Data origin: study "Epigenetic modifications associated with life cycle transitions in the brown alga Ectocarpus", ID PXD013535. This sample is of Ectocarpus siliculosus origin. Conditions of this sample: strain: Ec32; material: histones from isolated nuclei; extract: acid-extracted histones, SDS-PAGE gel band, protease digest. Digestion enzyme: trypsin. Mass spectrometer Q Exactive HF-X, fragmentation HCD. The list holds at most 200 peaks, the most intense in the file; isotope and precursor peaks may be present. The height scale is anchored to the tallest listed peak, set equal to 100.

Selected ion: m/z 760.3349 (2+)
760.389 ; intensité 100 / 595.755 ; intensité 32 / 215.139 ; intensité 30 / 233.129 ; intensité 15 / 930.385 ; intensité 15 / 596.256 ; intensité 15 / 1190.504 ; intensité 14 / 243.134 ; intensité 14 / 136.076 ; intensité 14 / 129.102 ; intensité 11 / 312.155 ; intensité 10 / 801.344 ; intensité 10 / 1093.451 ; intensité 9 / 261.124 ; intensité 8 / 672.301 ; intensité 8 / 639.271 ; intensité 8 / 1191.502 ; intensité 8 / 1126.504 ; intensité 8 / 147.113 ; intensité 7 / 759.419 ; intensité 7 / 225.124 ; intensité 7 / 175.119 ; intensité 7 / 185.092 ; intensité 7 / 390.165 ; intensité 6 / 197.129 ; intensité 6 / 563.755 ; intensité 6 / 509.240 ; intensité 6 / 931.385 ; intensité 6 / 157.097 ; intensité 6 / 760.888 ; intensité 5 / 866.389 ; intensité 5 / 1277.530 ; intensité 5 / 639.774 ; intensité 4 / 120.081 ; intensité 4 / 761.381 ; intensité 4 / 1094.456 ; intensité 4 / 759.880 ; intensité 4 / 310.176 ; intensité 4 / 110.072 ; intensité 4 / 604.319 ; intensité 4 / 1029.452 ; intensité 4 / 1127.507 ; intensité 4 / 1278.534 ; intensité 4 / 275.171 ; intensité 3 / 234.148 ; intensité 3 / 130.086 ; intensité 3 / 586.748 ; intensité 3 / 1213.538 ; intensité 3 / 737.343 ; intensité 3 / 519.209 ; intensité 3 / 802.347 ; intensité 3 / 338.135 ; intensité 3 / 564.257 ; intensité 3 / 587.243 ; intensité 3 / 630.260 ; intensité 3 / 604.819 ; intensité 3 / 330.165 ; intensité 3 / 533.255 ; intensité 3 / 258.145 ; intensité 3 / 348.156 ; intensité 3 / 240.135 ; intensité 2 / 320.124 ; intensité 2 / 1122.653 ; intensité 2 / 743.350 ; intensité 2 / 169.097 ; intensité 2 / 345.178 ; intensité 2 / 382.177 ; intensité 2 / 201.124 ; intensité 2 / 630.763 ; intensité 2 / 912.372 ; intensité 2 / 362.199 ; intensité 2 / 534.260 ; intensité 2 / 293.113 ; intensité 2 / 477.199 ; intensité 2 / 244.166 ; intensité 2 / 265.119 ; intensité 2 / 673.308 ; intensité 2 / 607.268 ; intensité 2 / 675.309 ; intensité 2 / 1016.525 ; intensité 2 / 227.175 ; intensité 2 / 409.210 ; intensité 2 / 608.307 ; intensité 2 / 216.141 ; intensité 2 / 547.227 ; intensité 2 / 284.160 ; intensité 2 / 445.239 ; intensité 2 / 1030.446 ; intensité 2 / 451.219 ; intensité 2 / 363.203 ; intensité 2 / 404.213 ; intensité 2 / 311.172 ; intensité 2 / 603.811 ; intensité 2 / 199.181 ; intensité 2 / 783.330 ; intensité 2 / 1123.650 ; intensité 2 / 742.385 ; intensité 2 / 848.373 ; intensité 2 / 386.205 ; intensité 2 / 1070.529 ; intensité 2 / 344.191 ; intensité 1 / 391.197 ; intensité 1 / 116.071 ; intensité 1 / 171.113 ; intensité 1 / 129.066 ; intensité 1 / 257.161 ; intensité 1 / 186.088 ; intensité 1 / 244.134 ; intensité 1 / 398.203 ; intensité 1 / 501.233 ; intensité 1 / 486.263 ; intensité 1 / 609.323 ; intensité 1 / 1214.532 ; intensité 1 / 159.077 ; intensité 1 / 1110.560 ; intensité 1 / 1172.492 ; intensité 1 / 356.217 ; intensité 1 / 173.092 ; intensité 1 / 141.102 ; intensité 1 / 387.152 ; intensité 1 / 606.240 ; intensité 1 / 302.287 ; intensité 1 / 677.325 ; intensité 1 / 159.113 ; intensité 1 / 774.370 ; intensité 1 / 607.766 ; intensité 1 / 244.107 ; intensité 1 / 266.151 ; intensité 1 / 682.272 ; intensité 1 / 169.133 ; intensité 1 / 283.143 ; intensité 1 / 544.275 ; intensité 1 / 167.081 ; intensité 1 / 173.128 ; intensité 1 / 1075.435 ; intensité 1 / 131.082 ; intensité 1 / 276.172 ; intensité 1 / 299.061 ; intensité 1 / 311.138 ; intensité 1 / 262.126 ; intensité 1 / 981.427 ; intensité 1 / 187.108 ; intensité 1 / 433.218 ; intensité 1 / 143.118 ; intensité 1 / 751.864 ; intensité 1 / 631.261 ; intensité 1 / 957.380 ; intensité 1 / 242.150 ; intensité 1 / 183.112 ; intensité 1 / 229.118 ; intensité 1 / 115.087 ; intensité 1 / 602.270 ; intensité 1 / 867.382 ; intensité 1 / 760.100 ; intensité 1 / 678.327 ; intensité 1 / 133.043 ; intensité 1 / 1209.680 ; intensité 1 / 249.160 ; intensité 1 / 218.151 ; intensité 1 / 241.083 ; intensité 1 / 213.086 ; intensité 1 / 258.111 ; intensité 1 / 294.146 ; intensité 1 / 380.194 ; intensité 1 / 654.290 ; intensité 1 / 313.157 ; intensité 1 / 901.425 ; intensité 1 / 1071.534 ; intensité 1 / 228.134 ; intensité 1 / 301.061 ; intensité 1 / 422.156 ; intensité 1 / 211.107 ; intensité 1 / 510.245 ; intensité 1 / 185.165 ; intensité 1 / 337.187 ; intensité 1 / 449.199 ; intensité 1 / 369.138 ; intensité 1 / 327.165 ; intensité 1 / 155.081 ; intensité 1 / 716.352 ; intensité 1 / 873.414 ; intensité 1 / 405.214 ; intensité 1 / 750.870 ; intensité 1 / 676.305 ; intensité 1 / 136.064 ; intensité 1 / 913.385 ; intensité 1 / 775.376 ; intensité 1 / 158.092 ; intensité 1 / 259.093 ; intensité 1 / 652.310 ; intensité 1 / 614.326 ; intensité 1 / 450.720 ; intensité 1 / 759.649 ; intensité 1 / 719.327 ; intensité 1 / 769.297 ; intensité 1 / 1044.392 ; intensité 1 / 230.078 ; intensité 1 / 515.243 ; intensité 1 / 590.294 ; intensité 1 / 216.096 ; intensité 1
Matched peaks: y1+ = 147.11, y2+ = 234.15, y3+ = 362.20, y4+ = 509.24, y5+ = 672.30, y6+ = 801.34, y7+ = 930.39, y8+ = 1093.45, y8++ = 547.23, y9+ = 1190.50, y9++ = 595.76, y10+ = 1277.53, y10++ = 639.27, b2+ = 243.13, b3+ = 330.17, b6+ = 719.33, b7+ = 848.37, y1-H2O+ = 129.10, y1-NH3+ = 130.09, y3-H2O+ = 344.19, y3-NH3+ = 345.18, y4-CH4SO+ = 445.24, y5-CH4SO+ = 608.31, y5-H2O+ = 654.29, y6-CH4SO+ = 737.34, y6-H2O+ = 783.33, y7-CH4SO+ = 866.39, y7-H2O+ = 912.37, y8-CH4SO+ = 1029.45, y8-H2O+ = 1075.44, y9-CH4SO+ = 1126.50, y9-H2O+ = 1172.49, y9-CH4SO++ = 563.76, y9-H2O++ = 586.75, y10-CH4SO+ = 1213.54, y10-CH4SO++ = 607.27, y10-H2O++ = 630.26, b2-H2O+ = 225.12, b3-H2O+ = 312.16, b4-H2O+ = 409.21, a2+ = 215.14, int(SP-CO) = 157.10, int(SP-H2O) = 167.08, int(LS-CO) = 173.13, int(LS-H2O) = 183.11, int(SP) = 185.09, int(LS) = 201.12, int(QS) = 216.10, int(PY-CO) = 233.13, int(EE-H2O) = 241.08, int(EE) = 259.09, int(PY) = 261.12, int(YE-CO) = 265.12, int(YE) = 293.11, int(SPY) = 348.16, int(PYE) = 390.17, int(YEE) = 422.16, int(SPYE) = 477.20, int(PYEE) = 519.21, int(PYEEY) = 682.27, imm(Y) = 136.08, a2+ isotope = 216.14, int(PY) isotope = 262.13, b3-H2O+ isotope = 313.16, y4+ isotope = 510.25, y9-CH4SO++ isotope = 564.26, y9++ isotope = 596.26, y10-CH4SO++ isotope = 607.77, y10-H2O++ isotope = 630.76, y10-H2O++ 2nd isotope = 631.26, y10++ isotope = 639.77, y5+ isotope = 673.31, y6+ isotope = 802.35, y7+ isotope = 931.39, y8+ isotope = 1094.46, y9-CH4SO+ isotope = 1127.51, y9+ isotope = 1191.50, y10-CH4SO+ isotope = 1214.53, y10+ isotope = 1278.53
Candidates, best first:
- ELSPYEEYM[Oxidation]QSK | secure
Modified residues: oxidation on M9; Formula: C66H98N14O25S; Monoisotopic mass: 1518.6548 Da; Precursor mass error: +0.3 ppm; Matched intensity: 57%; Bond coverage: 10 of 11; Protein match: Uncharacterized protein (Esi_0031_0075, D8LKW1); Residues: 160-171; Taxon: Ectocarpus siliculosus